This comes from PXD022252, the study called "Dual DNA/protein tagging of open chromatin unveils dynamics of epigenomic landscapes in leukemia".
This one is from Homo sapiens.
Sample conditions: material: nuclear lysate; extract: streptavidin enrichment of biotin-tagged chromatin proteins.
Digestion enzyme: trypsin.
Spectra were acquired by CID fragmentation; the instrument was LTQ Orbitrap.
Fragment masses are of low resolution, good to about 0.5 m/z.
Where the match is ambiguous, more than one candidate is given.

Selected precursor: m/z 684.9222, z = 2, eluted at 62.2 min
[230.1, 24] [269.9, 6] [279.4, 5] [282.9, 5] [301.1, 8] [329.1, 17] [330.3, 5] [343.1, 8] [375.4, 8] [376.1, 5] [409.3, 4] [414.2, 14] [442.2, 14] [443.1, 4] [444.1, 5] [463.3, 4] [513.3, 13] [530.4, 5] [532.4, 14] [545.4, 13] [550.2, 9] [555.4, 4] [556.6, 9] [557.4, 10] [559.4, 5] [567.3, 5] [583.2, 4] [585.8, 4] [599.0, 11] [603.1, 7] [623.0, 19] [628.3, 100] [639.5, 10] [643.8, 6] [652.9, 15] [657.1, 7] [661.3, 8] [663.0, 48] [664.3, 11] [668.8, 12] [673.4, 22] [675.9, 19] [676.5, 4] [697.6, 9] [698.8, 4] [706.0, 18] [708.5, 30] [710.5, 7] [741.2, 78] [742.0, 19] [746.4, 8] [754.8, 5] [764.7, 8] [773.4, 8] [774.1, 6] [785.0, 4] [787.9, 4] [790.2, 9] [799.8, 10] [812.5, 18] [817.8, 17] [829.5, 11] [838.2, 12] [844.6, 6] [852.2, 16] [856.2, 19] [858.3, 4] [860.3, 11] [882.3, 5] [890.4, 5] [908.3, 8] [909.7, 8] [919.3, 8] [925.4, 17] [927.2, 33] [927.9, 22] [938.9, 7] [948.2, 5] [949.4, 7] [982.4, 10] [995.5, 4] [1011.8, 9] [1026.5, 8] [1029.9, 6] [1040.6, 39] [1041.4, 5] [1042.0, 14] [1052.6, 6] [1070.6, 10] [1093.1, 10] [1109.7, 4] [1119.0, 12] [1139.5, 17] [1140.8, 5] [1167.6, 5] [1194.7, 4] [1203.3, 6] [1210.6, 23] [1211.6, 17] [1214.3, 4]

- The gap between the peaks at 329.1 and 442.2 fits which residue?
  It works out to 113.1, which fits leucine or isoleucine (L/I) (residue mass 113.1).

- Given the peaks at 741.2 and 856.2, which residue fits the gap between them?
  The two peaks differ by 115.0; this matches aspartate (D), residue mass 115.0.

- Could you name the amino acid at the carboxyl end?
  R, that is, arginine.

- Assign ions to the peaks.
  343.1 = y3 +PAR, 444.1 = y4 +T, 557.4 = y5 +L, 741.2 = y7 +LA, 856.2 = y8 +D, 927.2 = y9 +A, 1040.6 = y10 +L, 329.1 = b1 +(+229.16)-V, 442.2 = b2 +L, 513.3 = b3 +A, 812.5 = b6 +DLA, 925.4 = b7 +L, 1026.5 = b8 +T, 1194.7 = b10 +PA, 301.1 = a1, 414.2 = a2, 628.3 = y6 or b4, 675.9 = precursor-H2O++, 443.1 = b2 isotope

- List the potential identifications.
  (+229.16)-VLADLALTPAR - secure

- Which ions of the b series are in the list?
  b1, b2, b3, b6, b7, b8 and b10.

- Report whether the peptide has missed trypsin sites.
  Count: 0.

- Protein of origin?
  Histone-lysine N-methyltransferase SETD1A (SETD1A, O15047), residues 1255 to 1265.